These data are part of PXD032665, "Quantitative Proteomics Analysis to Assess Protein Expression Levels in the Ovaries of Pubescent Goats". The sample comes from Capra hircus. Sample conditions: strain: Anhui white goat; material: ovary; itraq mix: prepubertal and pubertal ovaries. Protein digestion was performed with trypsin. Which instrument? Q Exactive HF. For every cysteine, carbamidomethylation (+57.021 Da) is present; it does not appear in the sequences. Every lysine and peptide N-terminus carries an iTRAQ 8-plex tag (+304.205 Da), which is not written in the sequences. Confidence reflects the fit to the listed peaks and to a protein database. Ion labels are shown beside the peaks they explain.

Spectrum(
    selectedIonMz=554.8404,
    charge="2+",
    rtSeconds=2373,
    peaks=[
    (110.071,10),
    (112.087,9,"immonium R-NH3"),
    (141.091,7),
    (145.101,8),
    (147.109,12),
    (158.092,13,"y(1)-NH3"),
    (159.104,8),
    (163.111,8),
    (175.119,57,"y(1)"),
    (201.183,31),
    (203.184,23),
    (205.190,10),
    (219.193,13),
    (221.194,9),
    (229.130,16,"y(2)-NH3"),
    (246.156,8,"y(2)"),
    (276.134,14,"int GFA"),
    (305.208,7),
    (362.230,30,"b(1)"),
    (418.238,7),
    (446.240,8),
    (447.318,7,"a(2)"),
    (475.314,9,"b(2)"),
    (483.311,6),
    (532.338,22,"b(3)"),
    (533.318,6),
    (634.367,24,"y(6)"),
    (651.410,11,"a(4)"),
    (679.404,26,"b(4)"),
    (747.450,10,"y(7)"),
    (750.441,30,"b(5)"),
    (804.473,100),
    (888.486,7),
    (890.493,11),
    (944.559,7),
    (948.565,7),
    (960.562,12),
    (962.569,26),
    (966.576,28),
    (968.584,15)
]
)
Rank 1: GIGFAIAR (confident, 99%)
Chemical formula: C44[13C]7H85N14[15N]O12; Monoisotopic mass: 1107.6707 Da; Error: -4.0 ppm; Explained intensity: 43%; Bonds covered: 7 of 7; Neutral mass: 1107.666 Da; Residues the ladder does not order: none